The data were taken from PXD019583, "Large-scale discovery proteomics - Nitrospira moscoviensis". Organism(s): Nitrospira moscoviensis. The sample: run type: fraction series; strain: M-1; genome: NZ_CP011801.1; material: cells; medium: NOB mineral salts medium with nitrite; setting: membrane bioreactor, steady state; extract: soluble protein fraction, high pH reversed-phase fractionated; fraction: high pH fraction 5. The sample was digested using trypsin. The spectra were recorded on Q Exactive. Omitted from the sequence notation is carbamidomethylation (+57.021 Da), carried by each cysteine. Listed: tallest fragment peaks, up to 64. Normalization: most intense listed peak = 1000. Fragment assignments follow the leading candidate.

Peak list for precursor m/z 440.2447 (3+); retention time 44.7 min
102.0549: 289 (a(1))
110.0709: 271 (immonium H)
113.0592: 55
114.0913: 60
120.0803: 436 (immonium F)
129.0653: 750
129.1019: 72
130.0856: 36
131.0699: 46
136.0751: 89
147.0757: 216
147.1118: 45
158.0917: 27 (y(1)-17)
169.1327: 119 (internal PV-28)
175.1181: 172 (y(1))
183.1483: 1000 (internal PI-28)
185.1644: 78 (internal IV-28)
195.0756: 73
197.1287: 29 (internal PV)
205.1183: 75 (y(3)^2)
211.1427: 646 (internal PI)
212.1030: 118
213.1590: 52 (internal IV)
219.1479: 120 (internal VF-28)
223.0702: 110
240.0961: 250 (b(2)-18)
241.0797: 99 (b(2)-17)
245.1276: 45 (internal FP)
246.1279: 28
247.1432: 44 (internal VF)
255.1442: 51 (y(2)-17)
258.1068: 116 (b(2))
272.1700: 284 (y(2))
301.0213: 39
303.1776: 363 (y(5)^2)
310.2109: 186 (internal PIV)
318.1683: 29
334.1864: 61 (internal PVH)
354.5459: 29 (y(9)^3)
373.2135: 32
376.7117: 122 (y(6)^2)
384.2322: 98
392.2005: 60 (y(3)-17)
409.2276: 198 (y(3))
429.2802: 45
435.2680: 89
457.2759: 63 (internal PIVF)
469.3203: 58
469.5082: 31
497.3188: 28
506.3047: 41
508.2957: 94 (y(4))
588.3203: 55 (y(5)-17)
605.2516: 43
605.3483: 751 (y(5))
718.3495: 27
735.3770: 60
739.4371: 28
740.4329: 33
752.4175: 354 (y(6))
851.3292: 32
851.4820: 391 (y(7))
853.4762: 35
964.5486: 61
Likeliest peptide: EQPIVFPVHPR - high
Theoretical neutral mass: 1317.7194 Da; Precursor mass error: -5.4 ppm; Explained intensity: 73%; Protein: UDP-N-acetylglucosamine 2-epimerase-like protein (NITMOv2_3399, A0A0K2GFR0); Location: 229-239; Order not fixed by the main ion series: E1-Q2, P3-I4
Probably mixed in: RLNISNDAFIR (3+, m/z 440.24): b(3) 384.2322, y(3) 435.2680, b(4) 497.3188, y(4) 506.3047, y(6) 735.3770